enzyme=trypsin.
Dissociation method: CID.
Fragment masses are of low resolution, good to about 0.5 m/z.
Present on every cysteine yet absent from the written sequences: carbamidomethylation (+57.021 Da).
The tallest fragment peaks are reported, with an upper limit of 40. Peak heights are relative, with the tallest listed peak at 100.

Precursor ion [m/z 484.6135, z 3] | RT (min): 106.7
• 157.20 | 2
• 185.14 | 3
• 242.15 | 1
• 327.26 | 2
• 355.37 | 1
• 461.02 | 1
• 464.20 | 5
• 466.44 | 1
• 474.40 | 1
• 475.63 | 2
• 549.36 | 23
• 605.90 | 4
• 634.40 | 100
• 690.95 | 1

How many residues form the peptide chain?
It has 13 residues.

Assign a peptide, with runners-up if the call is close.
* ALGIFTVSDHILR[Label:13C(6)15N(4)] - 99%

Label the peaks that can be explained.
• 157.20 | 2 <unknown>
• 185.14 | 3 <unknown>
• 242.15 | 1 <b3>
• 327.26 | 2 <a4>
• 355.37 | 1 <unknown>
• 461.02 | 1 <unknown>
• 464.20 | 5 <unknown>
• 466.44 | 1 <unknown>
• 474.40 | 1 <unknown>
• 475.63 | 2 <y8++>
• 549.36 | 23 <y9++>
• 605.90 | 4 <y10++>
• 634.40 | 100 <y11++ or b12++>
• 690.95 | 1 <unknown>

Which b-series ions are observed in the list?
b3.

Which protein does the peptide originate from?
Purine nucleoside phosphorylase DeoD-type (deoD, A0A0H3K9T7), residues 199 to 211.

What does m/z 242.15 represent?
The peak at m/z 242.15 is the ion b3, which here means the first 3 residues (ALG), charge 1+.